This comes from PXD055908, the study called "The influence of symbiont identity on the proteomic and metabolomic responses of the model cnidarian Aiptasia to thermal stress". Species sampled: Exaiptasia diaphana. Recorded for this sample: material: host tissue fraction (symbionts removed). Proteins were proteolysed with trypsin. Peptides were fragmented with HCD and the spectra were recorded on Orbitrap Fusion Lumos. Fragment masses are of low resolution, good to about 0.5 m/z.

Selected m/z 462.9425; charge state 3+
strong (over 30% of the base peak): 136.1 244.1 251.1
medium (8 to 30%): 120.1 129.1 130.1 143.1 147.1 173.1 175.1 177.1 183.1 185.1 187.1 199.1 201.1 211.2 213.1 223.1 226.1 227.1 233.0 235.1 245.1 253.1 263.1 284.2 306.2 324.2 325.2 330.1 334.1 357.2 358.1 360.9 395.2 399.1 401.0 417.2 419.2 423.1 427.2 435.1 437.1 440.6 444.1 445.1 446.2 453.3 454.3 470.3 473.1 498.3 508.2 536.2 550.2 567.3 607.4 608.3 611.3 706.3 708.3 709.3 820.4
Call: VADHILGNPLLPK - secure, 99%
Formula: C64H107N17O17 | Precursor error: +1.9 ppm | Share of listed intensity explained: 25% | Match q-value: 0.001 | Protein match: Glucose-methanol-choline oxidoreductase N-terminal domain-containing protein (A0A913X959) | Protein's organism: Exaiptasia diaphana | Residues the ladder does not order: V1-H4, L6-G7
Fragment matches:
129.1: y1-H2O+
143.1: a2+
147.1: y1+
226.1: y2-H2O+
244.1: y2+
357.2: y3+
395.2: a4+
423.1: b4+
470.3: y4+
536.2: b5+
567.3: y5+
706.3: b7+
820.4: b8+